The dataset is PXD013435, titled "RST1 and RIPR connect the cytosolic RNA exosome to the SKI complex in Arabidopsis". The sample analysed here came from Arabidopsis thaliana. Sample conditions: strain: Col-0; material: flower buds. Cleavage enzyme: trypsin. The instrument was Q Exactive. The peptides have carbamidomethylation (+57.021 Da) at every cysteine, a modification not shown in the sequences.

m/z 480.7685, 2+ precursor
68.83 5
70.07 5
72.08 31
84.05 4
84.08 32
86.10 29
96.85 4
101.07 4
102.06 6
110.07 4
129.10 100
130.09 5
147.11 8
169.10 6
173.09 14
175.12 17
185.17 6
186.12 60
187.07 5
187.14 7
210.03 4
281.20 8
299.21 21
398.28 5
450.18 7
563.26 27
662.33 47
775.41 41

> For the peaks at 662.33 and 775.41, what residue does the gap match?
The step is 113.08; leucine or isoleucine (L/I) has residue mass 113.08 and matches it.

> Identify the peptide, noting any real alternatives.
GKIVICDR - very high, 99%

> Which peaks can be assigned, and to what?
{"Imm-V": 72.08, "Imm-K-NH3": 84.08, "Imm-L/I": 86.10, "b2-NH3": 169.10, "y1": 175.12, "b2": 186.12, "b3-H2O": 281.20, "b3": 299.21, "b4": 398.28, "y3": 450.18, "y4": 563.26, "y5": 662.33, "y6": 775.41}

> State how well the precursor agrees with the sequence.
Since the calculated m/z is 480.7684, the error works out to +0.2 ppm.